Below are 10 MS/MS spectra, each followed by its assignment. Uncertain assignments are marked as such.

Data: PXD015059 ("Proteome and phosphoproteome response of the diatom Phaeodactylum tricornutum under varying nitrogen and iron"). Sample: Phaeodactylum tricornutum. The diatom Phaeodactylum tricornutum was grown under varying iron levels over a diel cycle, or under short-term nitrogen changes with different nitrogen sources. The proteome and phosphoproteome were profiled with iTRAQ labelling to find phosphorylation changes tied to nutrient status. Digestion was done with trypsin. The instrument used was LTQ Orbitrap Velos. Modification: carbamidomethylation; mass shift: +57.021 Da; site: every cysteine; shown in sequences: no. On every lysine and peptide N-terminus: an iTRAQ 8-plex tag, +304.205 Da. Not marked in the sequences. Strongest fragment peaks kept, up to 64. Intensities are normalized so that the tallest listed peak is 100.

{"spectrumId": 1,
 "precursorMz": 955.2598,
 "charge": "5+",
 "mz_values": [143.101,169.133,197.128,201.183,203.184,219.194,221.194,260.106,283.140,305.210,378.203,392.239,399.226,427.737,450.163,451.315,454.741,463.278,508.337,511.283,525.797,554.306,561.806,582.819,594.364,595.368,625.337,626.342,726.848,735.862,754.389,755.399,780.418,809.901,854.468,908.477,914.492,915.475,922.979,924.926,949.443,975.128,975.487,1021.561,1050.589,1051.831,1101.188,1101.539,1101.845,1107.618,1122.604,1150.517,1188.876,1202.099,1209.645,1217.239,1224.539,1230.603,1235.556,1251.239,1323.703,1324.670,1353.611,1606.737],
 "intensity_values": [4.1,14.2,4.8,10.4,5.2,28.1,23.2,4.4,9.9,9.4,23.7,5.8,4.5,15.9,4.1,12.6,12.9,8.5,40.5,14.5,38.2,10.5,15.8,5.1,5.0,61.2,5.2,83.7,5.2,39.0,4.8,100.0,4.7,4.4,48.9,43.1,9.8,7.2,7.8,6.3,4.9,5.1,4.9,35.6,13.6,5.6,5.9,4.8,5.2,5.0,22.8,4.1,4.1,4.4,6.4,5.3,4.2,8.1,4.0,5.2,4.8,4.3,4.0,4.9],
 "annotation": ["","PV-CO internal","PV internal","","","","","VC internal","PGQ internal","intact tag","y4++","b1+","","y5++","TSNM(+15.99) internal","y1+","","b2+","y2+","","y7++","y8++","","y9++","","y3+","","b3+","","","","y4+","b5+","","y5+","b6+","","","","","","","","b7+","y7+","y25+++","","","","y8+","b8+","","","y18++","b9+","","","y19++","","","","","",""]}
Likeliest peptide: SAYPGQITSNM(+15.99)FCAGYLEGGKDSCQGDSGGPVVCSGK with an M+2 precursor (95%)
Bond coverage: 19 of 36
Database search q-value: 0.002

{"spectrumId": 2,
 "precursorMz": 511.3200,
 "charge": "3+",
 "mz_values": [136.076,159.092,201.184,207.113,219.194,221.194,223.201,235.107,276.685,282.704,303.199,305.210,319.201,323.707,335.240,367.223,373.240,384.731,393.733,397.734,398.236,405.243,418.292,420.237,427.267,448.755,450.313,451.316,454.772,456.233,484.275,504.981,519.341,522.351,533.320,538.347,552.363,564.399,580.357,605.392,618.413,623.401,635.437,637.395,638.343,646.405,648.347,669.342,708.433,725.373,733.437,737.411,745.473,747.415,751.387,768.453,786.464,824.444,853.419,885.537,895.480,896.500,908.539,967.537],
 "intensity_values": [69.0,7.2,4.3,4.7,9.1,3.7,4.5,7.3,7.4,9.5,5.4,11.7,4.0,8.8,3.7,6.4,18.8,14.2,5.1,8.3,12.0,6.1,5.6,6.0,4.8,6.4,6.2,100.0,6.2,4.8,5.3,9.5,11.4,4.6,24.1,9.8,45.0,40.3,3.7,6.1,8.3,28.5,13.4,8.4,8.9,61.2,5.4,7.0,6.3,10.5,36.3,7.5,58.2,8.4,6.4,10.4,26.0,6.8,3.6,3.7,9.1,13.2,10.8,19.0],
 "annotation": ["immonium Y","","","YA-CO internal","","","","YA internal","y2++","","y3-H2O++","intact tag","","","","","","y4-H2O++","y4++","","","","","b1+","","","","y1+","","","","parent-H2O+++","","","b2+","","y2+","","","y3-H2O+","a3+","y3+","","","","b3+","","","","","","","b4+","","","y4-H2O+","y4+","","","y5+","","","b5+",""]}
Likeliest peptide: DILVYATK with an M+1 precursor (99%)
Bond coverage: 7 of 7
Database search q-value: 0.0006

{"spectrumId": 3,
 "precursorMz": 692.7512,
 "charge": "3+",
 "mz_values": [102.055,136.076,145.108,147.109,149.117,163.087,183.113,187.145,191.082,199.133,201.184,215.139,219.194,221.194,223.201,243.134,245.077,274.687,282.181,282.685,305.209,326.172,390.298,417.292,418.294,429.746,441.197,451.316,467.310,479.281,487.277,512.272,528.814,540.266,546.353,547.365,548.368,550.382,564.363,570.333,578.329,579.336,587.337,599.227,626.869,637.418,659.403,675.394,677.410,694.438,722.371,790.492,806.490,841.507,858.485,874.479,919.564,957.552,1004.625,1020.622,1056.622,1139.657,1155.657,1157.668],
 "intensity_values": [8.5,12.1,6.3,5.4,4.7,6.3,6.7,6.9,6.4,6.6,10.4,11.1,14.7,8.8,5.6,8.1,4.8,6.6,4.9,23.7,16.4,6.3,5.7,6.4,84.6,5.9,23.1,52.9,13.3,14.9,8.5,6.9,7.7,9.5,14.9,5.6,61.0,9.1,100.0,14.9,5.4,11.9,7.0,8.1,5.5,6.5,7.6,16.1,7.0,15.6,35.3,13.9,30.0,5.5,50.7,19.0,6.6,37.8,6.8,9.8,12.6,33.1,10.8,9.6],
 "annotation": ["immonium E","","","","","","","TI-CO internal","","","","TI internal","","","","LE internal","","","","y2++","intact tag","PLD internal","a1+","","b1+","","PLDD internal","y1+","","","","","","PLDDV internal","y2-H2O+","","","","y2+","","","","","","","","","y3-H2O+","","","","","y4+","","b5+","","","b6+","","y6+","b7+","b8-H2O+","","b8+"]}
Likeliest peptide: IPLDDVVTILEP(+15.99)K (70%)

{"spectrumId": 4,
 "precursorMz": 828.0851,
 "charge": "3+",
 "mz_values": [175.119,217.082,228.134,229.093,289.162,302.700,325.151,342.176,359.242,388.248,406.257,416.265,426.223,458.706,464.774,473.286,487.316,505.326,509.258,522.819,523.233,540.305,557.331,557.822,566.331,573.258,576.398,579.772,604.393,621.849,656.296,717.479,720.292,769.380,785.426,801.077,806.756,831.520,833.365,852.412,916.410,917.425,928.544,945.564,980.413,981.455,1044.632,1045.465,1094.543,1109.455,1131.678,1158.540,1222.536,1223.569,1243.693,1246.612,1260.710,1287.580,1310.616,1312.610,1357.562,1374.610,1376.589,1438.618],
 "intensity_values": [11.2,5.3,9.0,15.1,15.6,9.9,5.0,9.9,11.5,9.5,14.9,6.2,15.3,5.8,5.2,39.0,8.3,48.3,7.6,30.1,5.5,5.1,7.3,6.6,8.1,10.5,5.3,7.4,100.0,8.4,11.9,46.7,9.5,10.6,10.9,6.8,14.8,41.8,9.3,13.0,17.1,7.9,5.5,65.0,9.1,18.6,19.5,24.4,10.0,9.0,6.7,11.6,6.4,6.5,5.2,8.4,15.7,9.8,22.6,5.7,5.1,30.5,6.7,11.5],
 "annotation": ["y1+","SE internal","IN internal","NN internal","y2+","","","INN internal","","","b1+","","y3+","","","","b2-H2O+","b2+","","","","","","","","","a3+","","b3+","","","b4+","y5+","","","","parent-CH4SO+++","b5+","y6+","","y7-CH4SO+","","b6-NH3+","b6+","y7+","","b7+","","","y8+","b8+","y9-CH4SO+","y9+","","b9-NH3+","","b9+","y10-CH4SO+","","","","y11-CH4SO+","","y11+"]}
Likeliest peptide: TVVINNVSELEM(+15.99)LMM(+31.99)HNR (50%); else TVVINNVSELEM(+15.99)LM(+31.99)MHNR (35%); else TVVINNVSELEMLM(+31.99)M(+15.99)HNR (5%)

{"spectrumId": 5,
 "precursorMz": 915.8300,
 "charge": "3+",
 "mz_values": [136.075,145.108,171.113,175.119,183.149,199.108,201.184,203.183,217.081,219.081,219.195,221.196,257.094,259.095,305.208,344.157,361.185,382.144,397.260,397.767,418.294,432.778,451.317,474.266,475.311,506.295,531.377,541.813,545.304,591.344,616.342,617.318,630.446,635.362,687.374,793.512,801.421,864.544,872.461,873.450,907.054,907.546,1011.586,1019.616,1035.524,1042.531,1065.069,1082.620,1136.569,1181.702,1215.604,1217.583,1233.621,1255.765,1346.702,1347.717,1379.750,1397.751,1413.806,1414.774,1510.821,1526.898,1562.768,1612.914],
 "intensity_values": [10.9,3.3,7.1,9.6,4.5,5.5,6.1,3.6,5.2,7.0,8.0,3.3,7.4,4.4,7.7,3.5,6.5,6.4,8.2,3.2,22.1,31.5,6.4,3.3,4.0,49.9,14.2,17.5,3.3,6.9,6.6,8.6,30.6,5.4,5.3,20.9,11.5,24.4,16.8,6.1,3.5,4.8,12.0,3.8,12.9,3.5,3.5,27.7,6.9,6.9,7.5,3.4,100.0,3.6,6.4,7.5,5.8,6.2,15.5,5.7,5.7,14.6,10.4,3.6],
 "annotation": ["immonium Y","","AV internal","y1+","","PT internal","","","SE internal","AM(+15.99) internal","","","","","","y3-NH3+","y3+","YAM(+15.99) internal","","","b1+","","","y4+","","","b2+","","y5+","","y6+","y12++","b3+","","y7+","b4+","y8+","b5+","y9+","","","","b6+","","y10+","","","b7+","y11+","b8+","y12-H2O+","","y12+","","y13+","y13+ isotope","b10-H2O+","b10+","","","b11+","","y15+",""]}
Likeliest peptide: LLVYAM(+15.99)AVSELPTYANAAALGER with an M+2 precursor (99%)
Bond coverage: 20 of 22
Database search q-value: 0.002

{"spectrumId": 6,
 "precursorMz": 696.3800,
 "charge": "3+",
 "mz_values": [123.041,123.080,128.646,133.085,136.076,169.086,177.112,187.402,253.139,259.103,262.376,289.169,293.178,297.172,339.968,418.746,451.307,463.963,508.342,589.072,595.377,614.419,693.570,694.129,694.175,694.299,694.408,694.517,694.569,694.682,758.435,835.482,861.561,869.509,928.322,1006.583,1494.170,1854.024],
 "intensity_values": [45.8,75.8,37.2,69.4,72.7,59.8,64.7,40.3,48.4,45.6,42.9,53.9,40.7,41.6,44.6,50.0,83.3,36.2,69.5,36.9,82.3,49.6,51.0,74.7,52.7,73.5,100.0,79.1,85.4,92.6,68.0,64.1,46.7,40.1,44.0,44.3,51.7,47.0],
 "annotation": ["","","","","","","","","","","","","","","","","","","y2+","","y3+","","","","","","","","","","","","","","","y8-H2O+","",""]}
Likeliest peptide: SNAGTPETLSAASSGK with an M+1 precursor (40%); else VQSTQPQSASNFGK (15%)

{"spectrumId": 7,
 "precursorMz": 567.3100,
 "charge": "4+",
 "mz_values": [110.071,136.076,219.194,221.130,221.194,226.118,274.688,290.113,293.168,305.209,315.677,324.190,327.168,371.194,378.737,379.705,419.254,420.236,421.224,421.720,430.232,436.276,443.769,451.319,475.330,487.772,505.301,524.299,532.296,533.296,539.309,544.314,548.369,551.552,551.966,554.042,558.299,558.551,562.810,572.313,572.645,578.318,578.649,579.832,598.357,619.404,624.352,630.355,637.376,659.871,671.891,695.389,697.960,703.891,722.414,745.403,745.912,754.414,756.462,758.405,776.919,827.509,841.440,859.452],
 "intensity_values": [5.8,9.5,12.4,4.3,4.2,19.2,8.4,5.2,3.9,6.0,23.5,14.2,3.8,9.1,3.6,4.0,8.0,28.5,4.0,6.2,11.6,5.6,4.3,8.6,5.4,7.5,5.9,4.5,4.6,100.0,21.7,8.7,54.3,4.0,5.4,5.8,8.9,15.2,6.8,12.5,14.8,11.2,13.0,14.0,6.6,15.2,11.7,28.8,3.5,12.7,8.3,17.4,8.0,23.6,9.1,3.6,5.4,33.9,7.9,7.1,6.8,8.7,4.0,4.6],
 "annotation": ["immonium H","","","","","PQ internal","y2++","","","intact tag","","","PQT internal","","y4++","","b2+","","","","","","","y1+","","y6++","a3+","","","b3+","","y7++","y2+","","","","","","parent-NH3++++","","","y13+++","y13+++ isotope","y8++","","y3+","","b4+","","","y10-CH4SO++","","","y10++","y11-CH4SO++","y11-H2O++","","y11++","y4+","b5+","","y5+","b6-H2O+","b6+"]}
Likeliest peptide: GGNPQTFTAIM(+15.99)AHAPK with an M+1 precursor (99%)
Bond coverage: 13 of 15
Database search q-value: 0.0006

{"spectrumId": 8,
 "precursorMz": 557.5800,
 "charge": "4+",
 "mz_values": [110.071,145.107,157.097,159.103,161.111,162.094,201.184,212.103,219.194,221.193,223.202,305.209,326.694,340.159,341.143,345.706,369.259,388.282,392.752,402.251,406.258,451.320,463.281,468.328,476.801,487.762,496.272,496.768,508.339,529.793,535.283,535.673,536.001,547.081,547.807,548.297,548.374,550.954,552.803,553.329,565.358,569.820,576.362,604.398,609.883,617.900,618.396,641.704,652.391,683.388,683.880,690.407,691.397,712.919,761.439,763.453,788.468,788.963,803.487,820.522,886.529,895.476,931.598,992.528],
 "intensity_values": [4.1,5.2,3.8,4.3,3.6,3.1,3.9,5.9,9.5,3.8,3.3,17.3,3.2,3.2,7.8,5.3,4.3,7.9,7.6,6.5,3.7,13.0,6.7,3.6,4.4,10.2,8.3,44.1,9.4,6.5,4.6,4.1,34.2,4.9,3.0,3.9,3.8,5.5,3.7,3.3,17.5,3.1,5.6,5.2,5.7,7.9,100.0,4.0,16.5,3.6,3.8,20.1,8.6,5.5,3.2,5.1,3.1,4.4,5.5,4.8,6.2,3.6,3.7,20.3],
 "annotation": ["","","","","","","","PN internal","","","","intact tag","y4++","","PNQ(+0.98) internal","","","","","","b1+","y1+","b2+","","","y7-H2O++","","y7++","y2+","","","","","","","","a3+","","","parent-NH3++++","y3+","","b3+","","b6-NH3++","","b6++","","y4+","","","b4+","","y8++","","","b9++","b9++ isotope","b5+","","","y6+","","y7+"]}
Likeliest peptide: TGLNLKPNQ(+0.98)SGGK (60%); else TGLNLKPN(+0.98)QSGGK (35%)

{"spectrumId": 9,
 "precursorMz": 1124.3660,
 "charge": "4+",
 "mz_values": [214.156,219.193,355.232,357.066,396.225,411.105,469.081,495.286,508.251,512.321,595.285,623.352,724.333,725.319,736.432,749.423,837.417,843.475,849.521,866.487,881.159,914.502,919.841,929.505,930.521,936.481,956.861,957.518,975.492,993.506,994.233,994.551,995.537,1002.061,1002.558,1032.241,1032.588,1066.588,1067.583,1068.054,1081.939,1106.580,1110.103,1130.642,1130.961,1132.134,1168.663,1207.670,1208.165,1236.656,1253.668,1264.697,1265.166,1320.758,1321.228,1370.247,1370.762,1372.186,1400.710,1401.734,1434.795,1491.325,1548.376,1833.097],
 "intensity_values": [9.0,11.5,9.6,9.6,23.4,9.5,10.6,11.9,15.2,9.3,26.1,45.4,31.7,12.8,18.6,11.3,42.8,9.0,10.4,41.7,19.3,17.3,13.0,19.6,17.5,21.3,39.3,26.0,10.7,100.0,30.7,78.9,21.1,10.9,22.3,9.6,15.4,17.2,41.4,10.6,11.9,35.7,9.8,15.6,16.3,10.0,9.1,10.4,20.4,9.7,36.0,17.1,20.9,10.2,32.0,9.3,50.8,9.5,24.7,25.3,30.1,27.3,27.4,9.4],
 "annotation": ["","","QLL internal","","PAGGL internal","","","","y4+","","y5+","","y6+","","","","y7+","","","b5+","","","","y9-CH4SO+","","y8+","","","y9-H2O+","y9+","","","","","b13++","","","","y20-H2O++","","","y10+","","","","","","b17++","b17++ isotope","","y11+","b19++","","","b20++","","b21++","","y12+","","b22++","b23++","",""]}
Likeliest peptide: TFAEIPN(+0.98)GFAAFKEIPAGGLVQLLFFIGVLESSVM(+15.99)R (50%)

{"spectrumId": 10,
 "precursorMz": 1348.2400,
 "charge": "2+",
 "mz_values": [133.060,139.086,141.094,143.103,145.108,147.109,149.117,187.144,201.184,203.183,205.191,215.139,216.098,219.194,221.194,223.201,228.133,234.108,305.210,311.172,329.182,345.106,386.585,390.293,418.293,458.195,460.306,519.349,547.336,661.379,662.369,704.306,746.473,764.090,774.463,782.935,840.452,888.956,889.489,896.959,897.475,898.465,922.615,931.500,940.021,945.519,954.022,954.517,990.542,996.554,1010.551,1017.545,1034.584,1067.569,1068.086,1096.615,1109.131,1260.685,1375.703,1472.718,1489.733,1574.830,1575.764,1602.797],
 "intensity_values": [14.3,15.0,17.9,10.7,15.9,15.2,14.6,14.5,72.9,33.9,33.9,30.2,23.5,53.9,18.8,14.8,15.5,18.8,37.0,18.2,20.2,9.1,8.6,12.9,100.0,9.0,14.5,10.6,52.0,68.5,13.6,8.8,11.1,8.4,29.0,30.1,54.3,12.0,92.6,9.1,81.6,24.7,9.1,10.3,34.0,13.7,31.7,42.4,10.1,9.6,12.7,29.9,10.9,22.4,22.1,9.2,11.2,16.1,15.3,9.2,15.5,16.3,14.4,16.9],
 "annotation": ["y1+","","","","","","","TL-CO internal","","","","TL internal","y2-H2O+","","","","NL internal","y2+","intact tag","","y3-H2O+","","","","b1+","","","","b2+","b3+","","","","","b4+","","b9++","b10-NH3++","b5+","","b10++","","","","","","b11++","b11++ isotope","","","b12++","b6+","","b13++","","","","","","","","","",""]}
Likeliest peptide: LENLDQKDDNLINTLITN with an M+1 precursor (80%); else LENLDQKDDNLIN(+0.98)TLITN (20%)